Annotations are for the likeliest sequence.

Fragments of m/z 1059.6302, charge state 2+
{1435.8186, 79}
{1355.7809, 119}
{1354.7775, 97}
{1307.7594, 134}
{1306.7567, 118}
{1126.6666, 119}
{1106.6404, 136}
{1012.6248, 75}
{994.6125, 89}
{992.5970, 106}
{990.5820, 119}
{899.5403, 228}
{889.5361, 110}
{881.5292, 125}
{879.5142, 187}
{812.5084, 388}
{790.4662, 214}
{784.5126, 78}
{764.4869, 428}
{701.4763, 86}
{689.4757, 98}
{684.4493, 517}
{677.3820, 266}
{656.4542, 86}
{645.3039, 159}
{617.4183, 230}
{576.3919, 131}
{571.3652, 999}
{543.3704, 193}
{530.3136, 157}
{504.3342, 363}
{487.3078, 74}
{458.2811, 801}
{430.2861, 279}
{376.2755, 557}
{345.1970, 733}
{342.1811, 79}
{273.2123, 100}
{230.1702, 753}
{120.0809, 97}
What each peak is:
b_3	571.3652
b_2	458.2811
whole tag	230.1702
b_1	345.1970
y_1	376.2755
b_4	684.4493
y_4	764.4869
b_5	812.5084
y_2	504.3342
a_2	430.2861
y_3	617.4183
b_6	899.5403
a_3	543.3704
y_5	879.5142
y_7	1106.6404
y_9 iso1	1307.7594
b_6-H2O	881.5292
b_8	1126.6666
b_10 iso1	1355.7809
y_9	1306.7567
y_6	992.5970
b_10	1354.7775
Imm-F	120.0809
b_7-H2O	994.6125
a_4	656.4542
a_5	784.5126
b_7	1012.6248
y_2-NH3	487.3078
Likeliest peptide: [TMT6plex]-DLLLQSLNLDFLQK[TMT6plex], very high
Backbone bonds with an ion: 13 of 13 | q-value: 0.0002 | Source protein: 5'-nucleotidase domain-containing protein 1 (Nt5a, Q961B3) | Position in protein: 152-165 | Protein's organism: Drosophila melanogaster | Precursor neutral mass: 2117.246 Da | Residues whose order the peaks leave open: none

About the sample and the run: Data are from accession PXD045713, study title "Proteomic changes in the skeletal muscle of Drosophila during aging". This one is from Drosophila melanogaster. Digestion was done with trypsin. The instrument in this experiment was Orbitrap Fusion; ions were fragmented by HCD.